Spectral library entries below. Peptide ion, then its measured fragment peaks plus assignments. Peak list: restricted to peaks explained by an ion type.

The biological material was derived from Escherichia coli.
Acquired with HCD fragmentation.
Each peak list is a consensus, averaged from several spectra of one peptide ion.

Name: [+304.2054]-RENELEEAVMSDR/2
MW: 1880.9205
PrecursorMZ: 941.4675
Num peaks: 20
158.093 8 y1-NH3
175.120 100 y1
273.120 5 y2-NH3
305.211 18 tag ion
360.153 9 y3-NH3
461.314 7 b1
508.220 5 y4
538.291 5 b6++
602.813 19 b7++
638.330 29 b8++
678.329 11 y6
687.868 5 b9++
833.441 7 b4
932.461 14 parent-H2O++
932.959 56 parent-NH3++
1049.502 6 y9
1075.562 7 b6
1204.613 9 b7
1421.614 6 y12
1707.823 22 b12
Assignment confidence: confident

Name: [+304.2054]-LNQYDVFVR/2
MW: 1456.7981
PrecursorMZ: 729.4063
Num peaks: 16
101.072 22 Imm-Q
136.077 32 Imm-Y
158.094 22 y1-NH3
175.120 100 y1
257.163 10 y2-NH3
305.211 50 tag ion
390.302 12 a1
418.297 72 b1
421.259 11 y3
520.328 67 y4
532.338 10 b2
798.418 12 y6
926.471 9 y7
938.491 28 b5
1037.549 9 b6
1040.522 35 y8
Assignment confidence: confident

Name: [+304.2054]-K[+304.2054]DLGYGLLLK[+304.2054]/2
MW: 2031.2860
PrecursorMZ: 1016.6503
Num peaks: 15
305.211 51 tag ion
451.319 100 y1
564.401 39 y2
621.868 41 b6++
677.491 16 y3
678.410 65 b7++
734.956 46 b8++
737.515 49 b1
852.544 73 b2
1067.676 10 y7
1180.760 17 y8
1295.776 17 y9
1355.790 11 b7
1468.886 31 b8
1581.969 23 b9
Assignment confidence: confident

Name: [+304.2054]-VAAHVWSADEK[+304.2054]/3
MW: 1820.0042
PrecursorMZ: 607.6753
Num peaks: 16
110.072 100 Imm-H
159.092 17 Imm-W
305.210 35 tag ion
342.210 34 b4++
376.286 10 a1
391.745 4 b5++
404.279 52 b1
451.317 42 y1
475.316 20 b2
518.358 5 a3
546.354 45 b3
580.364 8 y2
655.415 4 a4
683.412 10 b4
853.458 8 y5
1039.539 5 y6
Assignment confidence: confident